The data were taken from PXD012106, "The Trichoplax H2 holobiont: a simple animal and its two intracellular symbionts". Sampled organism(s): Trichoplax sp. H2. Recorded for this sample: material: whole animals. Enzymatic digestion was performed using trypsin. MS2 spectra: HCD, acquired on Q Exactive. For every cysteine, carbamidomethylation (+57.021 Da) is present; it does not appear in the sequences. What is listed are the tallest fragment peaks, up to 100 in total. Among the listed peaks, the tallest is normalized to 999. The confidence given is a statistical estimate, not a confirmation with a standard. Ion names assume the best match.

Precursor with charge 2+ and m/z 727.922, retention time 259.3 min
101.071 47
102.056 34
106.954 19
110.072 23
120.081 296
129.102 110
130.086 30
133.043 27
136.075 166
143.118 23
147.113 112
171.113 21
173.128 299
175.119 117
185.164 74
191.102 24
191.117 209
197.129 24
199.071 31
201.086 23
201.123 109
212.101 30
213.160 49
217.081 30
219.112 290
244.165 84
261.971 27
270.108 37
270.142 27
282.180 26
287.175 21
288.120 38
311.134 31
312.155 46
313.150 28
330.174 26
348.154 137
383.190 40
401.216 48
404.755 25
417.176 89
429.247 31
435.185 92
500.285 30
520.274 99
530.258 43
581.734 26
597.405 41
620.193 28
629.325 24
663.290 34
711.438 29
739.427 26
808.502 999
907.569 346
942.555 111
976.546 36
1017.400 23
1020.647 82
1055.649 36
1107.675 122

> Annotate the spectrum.
175.12 = y1 | 597.41 = y5 | 808.50 = y7 | 404.76 = y7^2+ | 907.57 = y8 | 1020.65 = y9 | 1107.68 = y10 | 219.11 = b2 | 348.15 = b3 | 435.19 = b4 | 417.18 = b4-H2O | 530.26 = b5-H2O | 629.33 = b6-H2O | 191.12 = a2 | 173.13 = int(SI-CO) | 185.16 = int(IV-CO) | 197.13 = int(VP) | 199.07 = int(ES-H2O) | 201.09 = int(AE) | 201.12 = int(SI) | 212.10 = int(PN) | 213.16 = int(IV) | 217.08 = int(ES) | 270.11 = int(AES-H2O) | 288.12 = int(AES) | 102.06 = Imm-E | 120.08 = Imm-F

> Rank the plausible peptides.
* FAESIVPNPVIIR (confidence 99%)

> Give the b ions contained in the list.
b2, b3 and b4.

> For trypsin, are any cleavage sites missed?
Count: 0.